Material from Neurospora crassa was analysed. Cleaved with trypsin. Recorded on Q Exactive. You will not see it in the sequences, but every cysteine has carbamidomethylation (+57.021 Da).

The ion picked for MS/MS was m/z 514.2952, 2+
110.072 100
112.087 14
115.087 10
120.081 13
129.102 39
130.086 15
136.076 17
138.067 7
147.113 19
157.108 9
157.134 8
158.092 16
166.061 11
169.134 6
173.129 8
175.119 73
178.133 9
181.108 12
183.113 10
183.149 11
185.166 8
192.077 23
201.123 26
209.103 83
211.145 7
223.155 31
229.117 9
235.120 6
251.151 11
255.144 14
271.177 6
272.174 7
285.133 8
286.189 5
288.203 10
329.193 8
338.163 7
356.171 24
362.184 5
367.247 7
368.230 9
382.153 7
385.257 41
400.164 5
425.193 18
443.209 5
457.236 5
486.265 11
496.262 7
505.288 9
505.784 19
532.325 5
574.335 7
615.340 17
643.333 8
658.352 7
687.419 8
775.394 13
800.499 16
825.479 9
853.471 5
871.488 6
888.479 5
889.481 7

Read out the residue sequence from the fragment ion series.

Precursor m/z = 514.2952, charge = 2+, neutral mass = 1026.576 Da.

Take water plus a proton (19.018) as the start and read the y series from the C-terminus:
y1 175.119: +156.101 = R
y2 288.203: +113.084 = L/I
y3 385.257: +97.054 = P
y4 532.325: +147.068 = F
y? 871.488: +339.163 = a gap, not read here
Whole peptide (MH+) minus the last y ion: 156.10 = R

b series (read from the N-terminus; start 1.007, a proton):
b? 496.262: +495.255 = a gap, not read here
b? 643.333: +147.071 = F
b? 853.471: +210.138 = possibly L/I + P
What is left from the last b ion to MH+ less water: 156.10 = R

From these steps alone: R[339.163]FPLR. Mass does not tell L from I, so L stands for either.

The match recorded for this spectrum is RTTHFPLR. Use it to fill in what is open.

TTH accounts for the 339.163 gap (calc. 339.154).
Calculated mass 1026.572 Da; observed 1026.576 Da.

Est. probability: 0.99
Peak labels: imm H 110.072, imm R-NH3 112.087, imm F 120.081, y1-H2O 157.108, y1-NH3 158.092, y1 175.119, y2-NH3 271.177, y2 288.203, b6-NH3++ 362.184, y3-H2O 367.247, y3-NH3 368.230, y3 385.257, b4 496.262, p-H2O++ 505.288, p-NH3++ 505.784, y4 532.325, a5 615.340, b5 643.333, a7 825.479, b7 853.471, y7 871.488